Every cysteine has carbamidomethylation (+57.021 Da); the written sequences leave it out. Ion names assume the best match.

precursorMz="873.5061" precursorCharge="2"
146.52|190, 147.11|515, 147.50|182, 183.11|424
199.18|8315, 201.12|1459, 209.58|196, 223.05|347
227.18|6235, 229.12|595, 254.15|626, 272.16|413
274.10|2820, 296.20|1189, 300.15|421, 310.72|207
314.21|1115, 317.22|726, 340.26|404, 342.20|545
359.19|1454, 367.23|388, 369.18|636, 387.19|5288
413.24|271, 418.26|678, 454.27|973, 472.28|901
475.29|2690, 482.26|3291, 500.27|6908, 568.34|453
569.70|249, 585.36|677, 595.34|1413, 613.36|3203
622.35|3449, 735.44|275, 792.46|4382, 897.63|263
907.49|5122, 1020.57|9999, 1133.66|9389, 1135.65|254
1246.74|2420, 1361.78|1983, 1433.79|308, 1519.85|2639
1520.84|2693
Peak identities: 147.11: y1, 317.22: y3, 418.26: y4, 475.29: y5, 622.35: y6, 735.44: y7, 792.46: y8, 907.49: y9, 1020.57: y10, 1133.66: y11, 1246.74: y12, 1361.78: y13, 1519.85: y15, 227.18: b2, 314.21: b3, 500.27: b5, 613.36: b6, 296.20: b3-H2O, 367.23: b4-H2O, 482.26: b5-H2O, 595.34: b6-H2O, 199.18: a2, 472.28: a5, 585.36: a6, 183.11: int LS-H2O, 201.12: int LS, 229.12: int DI, 254.15: int LSA-H2O, 272.16: int LSA, 274.10: int SAD, 300.15: int ADI, 342.20: int DII, 387.19: int LSAD, 413.24: int ADII
Shortlist:
1. ILSADIILDGIFGTGIK (0.99)
Mods: none
Calculated monoisotopic mass: 1744.9975 Da
Matched intensity: 91%
Bond coverage: 14 of 16
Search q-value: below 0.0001
Measured neutral mass: 1744.998 Da
Stretches of unproven order: G15-I16

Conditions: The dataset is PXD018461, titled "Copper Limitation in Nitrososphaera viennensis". The sample originates from Nitrososphaera viennensis EN76. Sample details: strain: EN76; material: cells; treatment: copper limitation (TETA chelator); time: 13 days; extract: TRIzol protein extract. Proteins were proteolysed with trypsin. The instrument in this experiment was Q Exactive Plus. Fragment peaks have been charge-reduced to 1+ wherever their charge could be determined.